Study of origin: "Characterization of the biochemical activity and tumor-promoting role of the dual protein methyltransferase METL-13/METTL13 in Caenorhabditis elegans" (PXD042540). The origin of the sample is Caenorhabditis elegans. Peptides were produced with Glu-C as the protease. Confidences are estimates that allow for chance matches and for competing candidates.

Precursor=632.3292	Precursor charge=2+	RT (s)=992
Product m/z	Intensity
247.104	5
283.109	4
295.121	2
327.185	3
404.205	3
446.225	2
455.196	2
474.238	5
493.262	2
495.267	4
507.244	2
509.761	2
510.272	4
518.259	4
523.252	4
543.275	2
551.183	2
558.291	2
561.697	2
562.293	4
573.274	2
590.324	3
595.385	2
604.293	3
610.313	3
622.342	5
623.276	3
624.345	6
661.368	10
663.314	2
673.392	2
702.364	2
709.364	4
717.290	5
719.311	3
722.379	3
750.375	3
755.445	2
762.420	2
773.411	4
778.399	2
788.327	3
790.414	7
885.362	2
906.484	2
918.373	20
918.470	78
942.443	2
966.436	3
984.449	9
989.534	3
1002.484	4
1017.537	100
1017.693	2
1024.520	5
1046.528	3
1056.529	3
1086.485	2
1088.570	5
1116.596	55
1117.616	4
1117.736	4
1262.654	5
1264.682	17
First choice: APAPPQVEQVVE - very high, 99%
Backbone bonds with an ion: 7 of 11
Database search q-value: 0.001
From protein: Nucleolar protein 16 (CELE_F49E2.5, A0A4V0IKJ7)
Cleavage: one end was not made by the enzyme
Matched peaks: 562.293 (b6+), 661.368 (b7+), 702.364 (y6+), 790.414 (b8+), 918.470 (b9+), 989.534 (a10+), 1017.537 (b10+), 1024.520 (y9+), 1116.596 (b11+)